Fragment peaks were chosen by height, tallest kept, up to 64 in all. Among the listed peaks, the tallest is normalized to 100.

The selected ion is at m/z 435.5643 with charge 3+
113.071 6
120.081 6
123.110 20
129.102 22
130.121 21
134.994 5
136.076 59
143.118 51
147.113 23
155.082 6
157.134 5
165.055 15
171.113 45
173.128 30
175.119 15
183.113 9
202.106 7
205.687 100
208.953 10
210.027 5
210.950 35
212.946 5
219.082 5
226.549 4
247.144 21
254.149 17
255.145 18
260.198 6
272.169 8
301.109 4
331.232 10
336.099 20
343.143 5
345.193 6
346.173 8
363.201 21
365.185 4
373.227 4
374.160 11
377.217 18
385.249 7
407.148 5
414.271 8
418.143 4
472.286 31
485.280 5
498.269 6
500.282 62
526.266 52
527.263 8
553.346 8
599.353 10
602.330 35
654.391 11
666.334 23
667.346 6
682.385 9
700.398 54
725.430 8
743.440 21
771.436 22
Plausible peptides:
1. KAYYLGMM[+15.9949]ALK - 0.50
2. KAYYLGM[+15.9949]MALK - 0.50
Too few site-determining ions to place the modification firmly.
Measured neutral mass: 1303.671 Da
Fragment annotation (best match): {"129.102": "y(1)-H2O", "136.076": "Y immonium", "147.113": "y(1)", "183.113": "b(2)-NH3", "260.198": "y(2)", "331.232": "y(3)", "345.193": "b(3)-H2O", "346.173": "b(3)-NH3", "363.201": "b(3)", "414.271": "y(4)-CH4SO", "498.269": "a(4)", "526.266": "b(4)", "602.330": "y(6)-CH4SO", "666.334": "y(6)"}

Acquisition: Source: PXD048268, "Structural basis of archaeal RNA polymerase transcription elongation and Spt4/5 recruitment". organism=Pyrococcus furiosus. The sample: material: His-tag affinity eluate from cell lysate; genotype: His-tagged rpoD (RNA polymerase subunit D); treatment: pulldown bait: His-tagged RNA polymerase; time: 12 hours growth; medium: half-strength SME with yeast extract, peptone, pyruvate; setting: 95 °C, anaerobic. Digest: trypsin. Spectra from Q Exactive HF.